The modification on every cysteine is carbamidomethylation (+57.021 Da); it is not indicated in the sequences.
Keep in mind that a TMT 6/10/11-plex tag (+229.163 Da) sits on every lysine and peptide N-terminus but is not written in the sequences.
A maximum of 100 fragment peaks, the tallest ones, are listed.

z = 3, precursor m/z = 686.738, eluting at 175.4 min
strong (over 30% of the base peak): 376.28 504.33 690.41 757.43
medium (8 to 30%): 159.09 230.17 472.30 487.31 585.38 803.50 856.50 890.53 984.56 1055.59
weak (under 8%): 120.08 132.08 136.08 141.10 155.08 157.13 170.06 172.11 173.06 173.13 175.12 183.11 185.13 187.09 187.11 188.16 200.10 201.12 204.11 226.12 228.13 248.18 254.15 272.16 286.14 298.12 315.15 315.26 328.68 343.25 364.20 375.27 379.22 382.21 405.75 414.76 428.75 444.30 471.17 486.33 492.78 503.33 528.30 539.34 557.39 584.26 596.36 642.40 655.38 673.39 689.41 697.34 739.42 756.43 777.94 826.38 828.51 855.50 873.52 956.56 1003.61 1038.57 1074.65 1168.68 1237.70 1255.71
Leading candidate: LELGDVQALSLWQK
Estimated probability: 99%
PTMs: only the fixed ones; Calculated mass: 2057.1927 Da; Matched intensity: 84%; From protein: Probable arginine--tRNA ligase, mitochondrial (RARS2, Q5T160); Protein's organism: Homo sapiens
Peak labels: 157.13 (AL-CO internal), 159.09 (imm. W), 172.11 (QA-CO internal), 173.06 (GD internal), 173.13 (LS-CO internal), 183.11 (LS-H2O internal), 185.13 (AL internal), 200.10 (QA internal), 201.12 (LS internal), 228.13 (VQ internal), 230.17 (tag ion), 254.15 (ALS-H2O internal), 272.16 (ALS internal), 286.14 (LGD internal), 315.15 (WQ internal), 315.26 (a(1)), 343.25 (b(1)), 376.28 (y(1)), 444.30 (a(2)), 472.30 (b(2)), 486.33 (y(2)-H2O), 487.31 (y(2)-NH3), 504.33 (y(2)), 557.39 (a(3)), 585.38 (b(3)), 642.40 (b(4)), 673.39 (y(3)-NH3), 690.41 (y(3)), 739.42 (b(5)-H2O), 757.43 (b(5)), 803.50 (y(4)), 828.51 (a(6)), 856.50 (b(6)), 890.53 (y(5)), 956.56 (a(7)), 984.56 (b(7)), 1003.61 (y(6)), 1038.57 (b(8)-NH3), 1055.59 (b(8)), 1074.65 (y(7)), 1168.68 (b(9)), 1237.70 (b(10)-H2O), 1255.71 (b(10))

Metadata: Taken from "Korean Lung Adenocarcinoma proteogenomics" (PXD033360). The sample was prepared from Homo sapiens. The sample: material: lung tissue; clinical group: never-smoker lung adenocarcinoma without EGFR or ALK alteration; extract: tryptic peptides, high-pH reversed-phase fraction, global proteome; fraction: 17. The proteins were cleaved with trypsin. Which instrument and fragmentation? Q Exactive and HCD.